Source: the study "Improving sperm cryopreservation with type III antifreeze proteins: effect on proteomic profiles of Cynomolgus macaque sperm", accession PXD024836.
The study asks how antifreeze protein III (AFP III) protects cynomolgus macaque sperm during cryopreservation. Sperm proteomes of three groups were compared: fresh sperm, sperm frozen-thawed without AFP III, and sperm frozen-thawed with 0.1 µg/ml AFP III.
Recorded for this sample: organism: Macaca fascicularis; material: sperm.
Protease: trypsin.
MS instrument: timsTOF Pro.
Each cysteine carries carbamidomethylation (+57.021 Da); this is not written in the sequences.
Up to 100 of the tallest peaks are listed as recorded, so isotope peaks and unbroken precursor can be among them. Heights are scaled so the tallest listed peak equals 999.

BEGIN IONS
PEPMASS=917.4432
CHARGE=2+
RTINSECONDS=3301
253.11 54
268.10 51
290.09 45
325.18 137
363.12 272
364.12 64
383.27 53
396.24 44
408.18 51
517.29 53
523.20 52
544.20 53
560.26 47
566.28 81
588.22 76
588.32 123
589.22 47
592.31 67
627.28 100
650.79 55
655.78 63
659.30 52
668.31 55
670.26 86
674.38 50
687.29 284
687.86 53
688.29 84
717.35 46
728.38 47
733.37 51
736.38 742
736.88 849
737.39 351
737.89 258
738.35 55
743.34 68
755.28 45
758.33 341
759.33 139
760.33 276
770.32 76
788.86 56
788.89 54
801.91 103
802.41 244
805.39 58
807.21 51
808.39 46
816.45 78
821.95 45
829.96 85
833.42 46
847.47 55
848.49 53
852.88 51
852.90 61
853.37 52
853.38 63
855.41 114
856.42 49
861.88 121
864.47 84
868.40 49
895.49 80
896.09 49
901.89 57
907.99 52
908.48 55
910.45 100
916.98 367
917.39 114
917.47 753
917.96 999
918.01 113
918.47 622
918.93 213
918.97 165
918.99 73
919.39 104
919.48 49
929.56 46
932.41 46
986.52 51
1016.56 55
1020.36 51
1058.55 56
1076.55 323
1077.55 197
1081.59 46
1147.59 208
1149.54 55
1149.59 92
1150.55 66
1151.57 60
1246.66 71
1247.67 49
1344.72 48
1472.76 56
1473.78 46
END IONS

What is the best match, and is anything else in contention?
1. CAMPQVAPDLYAELQK (high)

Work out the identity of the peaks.
517.29 is y4, 588.32 is y5, 864.47 is y7, 1076.55 is y9, 1147.59 is y10, 1246.66 is y11, 687.86 is y12^2, 736.38 is y13^2, 801.91 is y14^2, 363.12 is b3, 588.22 is b5, 687.29 is b6, 758.33 is b7, 733.37 is y6-18, 1058.55 is y9-18, 670.26 is b6-17, 325.18 is internal PQV, 364.12 is b3 13C, 589.22 is b5 13C, 688.29 is b6 13C, 736.88 is y13^2 13C, 737.39 is y13^2 13C2, 737.89 is y13^2 13C3, 759.33 is b7 13C, 1077.55 is y9 13C, 1247.67 is y11 13C

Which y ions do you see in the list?
y4, y5, y7, y9, y10, y11, y12, y13 and y14.